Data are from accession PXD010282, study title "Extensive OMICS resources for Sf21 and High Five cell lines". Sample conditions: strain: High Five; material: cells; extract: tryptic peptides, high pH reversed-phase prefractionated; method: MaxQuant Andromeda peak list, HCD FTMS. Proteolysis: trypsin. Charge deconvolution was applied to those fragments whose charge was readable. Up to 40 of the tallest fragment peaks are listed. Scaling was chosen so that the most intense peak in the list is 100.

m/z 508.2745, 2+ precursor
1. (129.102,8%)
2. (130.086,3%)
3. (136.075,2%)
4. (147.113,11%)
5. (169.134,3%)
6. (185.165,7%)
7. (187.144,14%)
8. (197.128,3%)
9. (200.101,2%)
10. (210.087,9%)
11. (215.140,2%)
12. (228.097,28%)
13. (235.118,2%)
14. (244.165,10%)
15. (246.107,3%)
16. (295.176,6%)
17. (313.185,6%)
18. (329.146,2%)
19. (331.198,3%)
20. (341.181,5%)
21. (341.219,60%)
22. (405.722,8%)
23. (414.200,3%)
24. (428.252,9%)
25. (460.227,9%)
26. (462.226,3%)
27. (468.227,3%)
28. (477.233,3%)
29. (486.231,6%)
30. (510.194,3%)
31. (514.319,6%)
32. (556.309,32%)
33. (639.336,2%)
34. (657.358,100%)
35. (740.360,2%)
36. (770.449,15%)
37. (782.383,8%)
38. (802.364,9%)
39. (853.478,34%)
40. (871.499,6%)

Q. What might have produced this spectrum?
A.
* GSTITGASPPK, near certain

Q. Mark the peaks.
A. 147.113 -> y1, 244.165 -> y2, 341.219 -> y3, 428.252 -> y4, 556.309 -> y6, 657.358 -> y7, 770.449 -> y8, 246.107 -> b3, 129.102 -> y1-H2O, 130.086 -> y1-NH3, 853.478 -> y9-H2O, 228.097 -> b3-H2O, 341.181 -> b4-H2O, 187.144 -> TI-CO internal, 197.128 -> TI-H2O internal, 215.140 -> TI internal

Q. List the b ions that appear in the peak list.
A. b3.

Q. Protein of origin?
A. SFRICE_001244 (LOC118271247, A0A2H1V8B2, Spodoptera frugiperda), residues 47 to 57.

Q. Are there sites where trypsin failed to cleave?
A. No, none.

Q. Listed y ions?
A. y1, y2, y3, y4, y6, y7 and y8.